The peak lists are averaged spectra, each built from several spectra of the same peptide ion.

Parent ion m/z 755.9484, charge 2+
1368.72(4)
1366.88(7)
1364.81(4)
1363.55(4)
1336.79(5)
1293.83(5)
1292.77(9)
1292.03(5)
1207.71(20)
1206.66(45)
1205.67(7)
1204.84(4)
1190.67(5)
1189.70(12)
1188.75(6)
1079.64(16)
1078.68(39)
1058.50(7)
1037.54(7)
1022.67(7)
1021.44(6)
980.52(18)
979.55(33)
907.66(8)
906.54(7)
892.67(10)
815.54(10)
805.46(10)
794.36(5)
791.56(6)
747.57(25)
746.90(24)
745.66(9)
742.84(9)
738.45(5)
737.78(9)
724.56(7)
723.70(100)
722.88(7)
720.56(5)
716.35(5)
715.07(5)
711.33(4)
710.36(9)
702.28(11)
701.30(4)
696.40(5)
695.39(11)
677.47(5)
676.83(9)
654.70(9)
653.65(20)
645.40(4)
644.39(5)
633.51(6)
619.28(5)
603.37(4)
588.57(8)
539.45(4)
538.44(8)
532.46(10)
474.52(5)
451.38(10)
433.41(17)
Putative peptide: (+304.21)-QVSTFGLSLVR
Match confidence: 0.99
Modified residues: an iTRAQ 8-plex tag on the N-terminus; Order taken from the database: F5-L7, S8-V10
Peak identities: {"433.41": "b1", "474.52": "y4", "532.46": "b2", "720.56": "b4", "746.90": "parent-H2O++", "791.56": "y7", "892.67": "y8", "906.54": "b6-H2O", "907.66": "b6-NH3", "979.55": "y9", "980.52": "y9 isotope", "1078.68": "y10", "1079.64": "y10 isotope", "1336.79": "b10"}

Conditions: Sample: Arabidopsis thaliana. The data were collected using CID fragmentation. Fragment masses are of low resolution, good to about 0.5 m/z.